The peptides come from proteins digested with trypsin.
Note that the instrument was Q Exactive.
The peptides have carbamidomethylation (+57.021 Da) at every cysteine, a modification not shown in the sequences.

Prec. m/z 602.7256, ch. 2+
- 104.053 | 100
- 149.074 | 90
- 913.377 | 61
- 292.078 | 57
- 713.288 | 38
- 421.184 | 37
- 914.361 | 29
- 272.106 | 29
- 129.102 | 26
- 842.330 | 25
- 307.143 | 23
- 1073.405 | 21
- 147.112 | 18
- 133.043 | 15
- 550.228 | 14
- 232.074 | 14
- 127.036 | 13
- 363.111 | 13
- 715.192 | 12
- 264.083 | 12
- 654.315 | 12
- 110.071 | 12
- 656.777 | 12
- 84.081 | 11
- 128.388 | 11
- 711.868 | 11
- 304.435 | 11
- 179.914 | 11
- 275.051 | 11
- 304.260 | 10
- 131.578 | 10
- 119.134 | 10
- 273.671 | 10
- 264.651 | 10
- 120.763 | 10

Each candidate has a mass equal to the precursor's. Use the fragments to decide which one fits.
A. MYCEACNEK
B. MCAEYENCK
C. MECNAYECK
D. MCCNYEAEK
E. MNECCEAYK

MCAEYENCK, choice B.

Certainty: 0.99
Fragment assignments:
| m/z | ion |
|---|---|
| 104.053 | imm M |
| 913.377 | y7 |
| 292.078 | b2 |
| 713.288 | y5 |
| 421.184 | y3 |
| 129.102 | y1-H2O |
| 842.330 | y6 |
| 307.143 | y2 |
| 1073.405 | y8 |
| 147.112 | y1 |
| 133.043 | imm C(cam) |
| 550.228 | y4 |
| 232.074 | int. CA |
| 363.111 | b3 |
| 264.083 | a2 |
| 84.081 | imm K-NH3 |